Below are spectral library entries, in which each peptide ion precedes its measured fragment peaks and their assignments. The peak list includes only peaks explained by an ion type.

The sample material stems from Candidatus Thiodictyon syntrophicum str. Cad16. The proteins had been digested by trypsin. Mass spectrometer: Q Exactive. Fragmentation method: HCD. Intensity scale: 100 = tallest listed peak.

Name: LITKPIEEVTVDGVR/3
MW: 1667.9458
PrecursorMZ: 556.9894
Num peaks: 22
173.128 20 VT-CO internal
175.119 20 y1
183.149 23 PI-CO internal
199.180 82 a2
201.123 10 VT internal
211.144 19 PI internal
227.175 24 b2
230.149 17 TK internal
331.208 77 y3
340.186 9 PIE internal
446.235 61 y4
469.229 26 PIEE internal
545.303 43 y5
607.326 9 y11++
646.351 100 y6
745.418 19 y7
874.462 21 y8
924.535 21 b8
1003.503 8 y9
1023.598 6 b9
1116.589 8 y10
1213.639 37 y11
Estimated probability: 99%

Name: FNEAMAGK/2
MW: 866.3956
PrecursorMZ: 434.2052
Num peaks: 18
120.081 100 imm(F)
129.102 9 y1-H2O
130.086 4 y1-NH3
147.112 7 y1
186.123 4 y2-H2O
204.134 20 y2
234.122 5 a2
245.091 8 b2-NH3
262.118 9 b2
275.170 19 y3
315.129 16 NEA internal
406.210 30 y4
445.172 4 b4-NH3
477.248 20 y5
588.280 8 y6-H2O
606.291 22 y6
703.305 9 y7-NH3
720.333 16 y7
Estimated probability: 99%

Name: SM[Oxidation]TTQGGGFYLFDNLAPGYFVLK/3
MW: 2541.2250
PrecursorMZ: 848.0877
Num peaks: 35
120.081 35 imm(F)
136.076 24 imm(Y)
147.113 7 y1
230.077 8 DN internal
235.075 18 b2
260.197 9 y2
263.102 3 FD internal
311.139 3 FY internal
318.144 14 PGY internal
336.122 8 b3
343.162 3 DNL internal
359.265 7 y3
376.187 6 LFD internal
377.145 14 FDN internal
412.240 15 y7++
419.159 11 b4-H2O
465.214 20 PGYF internal
490.230 6 LFDN internal
506.334 10 y4
547.218 6 b5-H2O
564.281 24 PGYFV internal
677.364 11 PGYFVL internal
726.419 7 y6
823.472 100 y7
865.346 7 b9-H2O
883.362 11 b9
894.509 53 y8
1007.597 9 y9
1028.417 7 b10-H2O
1046.426 8 b10
1121.636 6 y10
1141.495 8 b11-H2O
1159.509 9 b11
1236.664 4 y11
1383.735 3 y12
Estimated probability: 90%